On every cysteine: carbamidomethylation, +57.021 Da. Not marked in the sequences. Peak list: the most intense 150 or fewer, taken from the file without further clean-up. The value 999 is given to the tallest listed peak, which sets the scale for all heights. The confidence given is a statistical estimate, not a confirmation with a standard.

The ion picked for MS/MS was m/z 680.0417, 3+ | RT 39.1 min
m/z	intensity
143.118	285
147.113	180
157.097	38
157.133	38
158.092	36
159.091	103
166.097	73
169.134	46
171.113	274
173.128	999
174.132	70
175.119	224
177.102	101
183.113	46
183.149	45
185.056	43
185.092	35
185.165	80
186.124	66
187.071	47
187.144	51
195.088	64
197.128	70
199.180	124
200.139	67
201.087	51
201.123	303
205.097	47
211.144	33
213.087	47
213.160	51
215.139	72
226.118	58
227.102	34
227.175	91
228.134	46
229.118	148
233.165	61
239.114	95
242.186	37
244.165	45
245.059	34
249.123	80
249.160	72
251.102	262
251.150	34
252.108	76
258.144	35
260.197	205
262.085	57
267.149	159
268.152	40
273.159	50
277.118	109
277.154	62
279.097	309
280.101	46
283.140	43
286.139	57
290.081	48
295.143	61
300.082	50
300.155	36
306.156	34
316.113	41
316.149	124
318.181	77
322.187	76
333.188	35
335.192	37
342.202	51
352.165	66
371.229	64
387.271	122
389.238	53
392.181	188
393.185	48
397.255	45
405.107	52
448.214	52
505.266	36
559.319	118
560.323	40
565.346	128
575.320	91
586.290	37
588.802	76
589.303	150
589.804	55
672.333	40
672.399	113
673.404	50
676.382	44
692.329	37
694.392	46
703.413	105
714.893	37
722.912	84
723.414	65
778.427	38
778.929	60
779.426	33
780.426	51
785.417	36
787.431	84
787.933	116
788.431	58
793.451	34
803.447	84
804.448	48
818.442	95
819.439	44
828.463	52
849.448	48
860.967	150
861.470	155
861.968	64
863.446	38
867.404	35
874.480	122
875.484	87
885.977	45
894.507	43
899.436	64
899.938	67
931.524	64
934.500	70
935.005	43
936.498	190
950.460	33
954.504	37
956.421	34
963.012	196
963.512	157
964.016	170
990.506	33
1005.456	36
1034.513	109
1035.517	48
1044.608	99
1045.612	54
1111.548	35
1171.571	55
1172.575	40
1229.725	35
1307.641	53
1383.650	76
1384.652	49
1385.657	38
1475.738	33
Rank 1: IGFFETNGKLIDKWEIK
Confidence in the match: 99%
Mods: none; Elemental formula: C97H148N22O26; Theoretical neutral mass: 2037.0935 Da; Precursor error: +4.8 ppm; Explained intensity: 29%; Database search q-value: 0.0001; Precursor neutral mass: 2037.103 Da
Labelled peaks:
143.12	a(2)
147.11	y(1)
159.09	imm W
171.11	b(2)
242.19	y(2)-H2O
260.20	y(2)
318.18	b(3)
342.20	int. LID
352.17	int. GFF
371.23	y(3)-H2O
389.24	y(3)
575.32	y(4)
703.41	y(5)
722.91	y(12) 2+
723.41	y(12) 2+ M+1
778.43	y(13)-H2O 2+
778.93	y(13)-H2O 2+ M+1
779.43	y(13)-H2O 2+ M+2
787.43	y(13) 2+
787.93	y(13) 2+ M+1
788.43	y(13) 2+ M+2
818.44	y(6)
819.44	y(6) M+1
860.97	y(14) 2+
861.47	y(14) 2+ M+1
861.97	y(14) 2+ M+2
931.52	y(7)
934.50	y(15) 2+
935.01	y(15) 2+ M+1
954.50	y(16)-NH3 2+
963.01	y(16) 2+
963.51	y(16) 2+ M+1
964.02	y(16) 2+ M+2
1044.61	y(8)
1045.61	y(8) M+1
1229.73	y(10)

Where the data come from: Sample source (organism): Roseburia intestinalis L1-82. Recorded for this sample: strain: L1-82; genome: PRJNA30005; medium: YCFA with 0.5% glucose; time: mid-exponential phase. Peptides were generated by digestion with trypsin. The measurements used Q Exactive as the mass spectrometer and HCD for fragmentation.